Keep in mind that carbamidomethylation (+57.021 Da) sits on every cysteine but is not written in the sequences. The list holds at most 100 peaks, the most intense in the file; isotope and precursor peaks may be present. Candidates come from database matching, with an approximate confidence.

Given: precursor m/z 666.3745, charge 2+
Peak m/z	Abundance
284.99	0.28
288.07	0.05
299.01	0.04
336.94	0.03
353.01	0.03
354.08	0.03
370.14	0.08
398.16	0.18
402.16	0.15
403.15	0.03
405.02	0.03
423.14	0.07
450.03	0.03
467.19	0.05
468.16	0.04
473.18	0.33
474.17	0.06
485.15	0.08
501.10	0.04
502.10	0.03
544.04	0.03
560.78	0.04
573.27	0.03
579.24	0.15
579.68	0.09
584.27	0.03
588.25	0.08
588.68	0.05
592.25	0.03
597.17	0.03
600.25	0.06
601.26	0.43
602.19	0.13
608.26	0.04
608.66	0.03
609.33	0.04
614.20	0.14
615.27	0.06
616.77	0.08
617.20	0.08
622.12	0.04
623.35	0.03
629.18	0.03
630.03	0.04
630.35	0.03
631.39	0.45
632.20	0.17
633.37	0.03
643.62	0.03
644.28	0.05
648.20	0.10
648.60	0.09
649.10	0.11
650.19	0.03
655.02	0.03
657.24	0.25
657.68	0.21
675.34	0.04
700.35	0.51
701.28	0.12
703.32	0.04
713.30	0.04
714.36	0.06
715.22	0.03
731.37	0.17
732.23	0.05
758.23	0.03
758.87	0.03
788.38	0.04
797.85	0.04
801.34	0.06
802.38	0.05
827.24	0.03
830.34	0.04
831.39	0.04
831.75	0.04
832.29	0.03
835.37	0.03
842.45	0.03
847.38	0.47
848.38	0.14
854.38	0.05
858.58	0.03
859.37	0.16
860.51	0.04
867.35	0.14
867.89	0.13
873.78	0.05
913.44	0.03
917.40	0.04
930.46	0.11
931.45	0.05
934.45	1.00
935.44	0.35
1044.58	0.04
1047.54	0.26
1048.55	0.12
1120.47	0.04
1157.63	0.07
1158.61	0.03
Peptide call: VGQISFVQANLR
Posterior probability: 0.99
Modifications: none
Formula: C59H98N18O17
Intensity explained: 63%
Observed mass: 1330.734 Da
Cleavage: one end was not made by the enzyme
Ion assignments:
mz,ion
284.99,b3
288.07,y2
370.14,a4
398.16,b4
402.16,y3
403.15,y3 isotope
467.19,b5-H2O
473.18,y4
474.17,y4 isotope
485.15,b5
584.27,y5-NH3
588.25,y10++
601.26,y5
602.19,y5 isotope
614.20,b6-H2O
616.77,y11++
657.24,precursor-H2O++
700.35,y6
701.28,y6 isotope
713.30,b7-H2O
714.36,b7-NH3
715.22,b7-NH3 isotope
731.37,b7
732.23,b7 isotope
830.34,y7-NH3
842.45,b8-NH3
847.38,y7
848.38,y7 isotope
859.37,b8
860.51,b8 isotope
913.44,b9-NH3
917.40,y8-NH3
930.46,b9
931.45,b9 isotope
934.45,y8
935.44,y8 isotope
1044.58,b10
1047.54,y9
1048.55,y9 isotope

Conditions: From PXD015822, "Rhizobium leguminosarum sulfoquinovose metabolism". Sampled organism(s): Rhizobium cf. leguminosarum. Whole-cell lysates in SDS buffer, acetone precipitation, urea/thiourea resuspension, TCEP reduction, chloroacetamide alkylation, overnight trypsin digestion, C18 StageTip cleanup; label-free DDA on LTQ Orbitrap Elite. Recorded for this sample: material: whole cell lysate; treatment: sulfoquinovose. enzyme=trypsin. The mass spectrometer used was LTQ Orbitrap Elite, with CID as the fragmentation method. MS2 resolution: low (0.5 m/z tolerance).